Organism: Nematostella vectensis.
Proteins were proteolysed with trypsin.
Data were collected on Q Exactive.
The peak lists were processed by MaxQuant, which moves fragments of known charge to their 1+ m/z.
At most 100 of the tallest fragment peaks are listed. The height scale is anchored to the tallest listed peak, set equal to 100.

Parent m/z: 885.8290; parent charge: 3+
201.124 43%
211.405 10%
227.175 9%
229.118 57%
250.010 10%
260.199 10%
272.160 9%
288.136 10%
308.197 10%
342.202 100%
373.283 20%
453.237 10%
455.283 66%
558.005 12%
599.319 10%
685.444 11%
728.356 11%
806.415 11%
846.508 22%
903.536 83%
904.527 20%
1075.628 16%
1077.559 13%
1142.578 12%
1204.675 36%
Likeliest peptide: DLLLLDVAPLSMGIETAGGVMSVLIK, probability 0.90
Modified residues: none
Elemental formula: C119H207N27O36S2
Mass error: +0.5 ppm
Share of listed intensity explained: 76%
Order taken from the database: D1-L2, L5-I14, T16-A17, G19-V23, I25-K26
Marked peaks: b3 (342.202) | y9 (903.536) | b4 (455.283) | b2 (229.118) | a2 (201.124) | y12 (1204.675) | y8 (846.508) | y3 (373.283) | y11 (1075.628) | y2 (260.199) | GVM internal (288.136) | LL internal (227.175)